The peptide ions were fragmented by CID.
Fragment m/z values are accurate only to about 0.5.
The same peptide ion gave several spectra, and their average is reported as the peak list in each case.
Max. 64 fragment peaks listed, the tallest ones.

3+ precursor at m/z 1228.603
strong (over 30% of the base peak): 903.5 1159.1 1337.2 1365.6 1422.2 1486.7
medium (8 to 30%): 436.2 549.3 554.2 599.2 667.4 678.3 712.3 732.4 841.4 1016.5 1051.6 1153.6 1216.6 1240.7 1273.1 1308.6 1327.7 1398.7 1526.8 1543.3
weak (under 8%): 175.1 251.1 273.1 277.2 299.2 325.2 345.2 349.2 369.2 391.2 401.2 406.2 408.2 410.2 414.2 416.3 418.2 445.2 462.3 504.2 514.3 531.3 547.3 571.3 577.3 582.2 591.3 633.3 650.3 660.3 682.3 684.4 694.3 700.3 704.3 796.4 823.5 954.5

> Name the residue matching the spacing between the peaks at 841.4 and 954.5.
With a residue mass of 113.1, leucine or isoleucine (L/I) matches the gap of 113.1.

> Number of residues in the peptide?
36 residues in total.

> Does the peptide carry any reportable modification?
Modifications to report: none.

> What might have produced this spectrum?
YSGQYLELGGAIDSGAAYVLEQASSHIGNSTQAAVR (99%)

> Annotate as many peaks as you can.
175.1 is y1; 251.1 is b2; 345.2 is y3; 408.2 is a4; 416.3 is y4; 418.2 is b4-H2O; 436.2 is b4; 577.3 is y11^2; 582.2 is b5-NH3; 599.2 is b5; 694.3 is b6-H2O; 712.3 is b6; 732.4 is y7; 841.4 is b7; 903.5 is y9; 954.5 is b8; 1016.5 is y10; 1051.6 is y20^2; 1153.6 is y11; 1159.1 is y23^2; 1216.6 is y24^2; 1240.7 is y12; 1273.1 is y25^2; 1308.6 is y26^2; 1327.7 is y13; 1337.2 is y27^2; 1365.6 is y28^2; 1398.7 is y14; 1422.2 is y29^2; 1486.7 is y30^2; 1526.8 is y15; 1543.3 is y31^2

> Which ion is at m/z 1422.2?
The m/z 1422.2 peak is y29^2, meaning the last 29 residues (LGGAIDSGAAYVLEQASSHIGNSTQAAVR), charge 2+.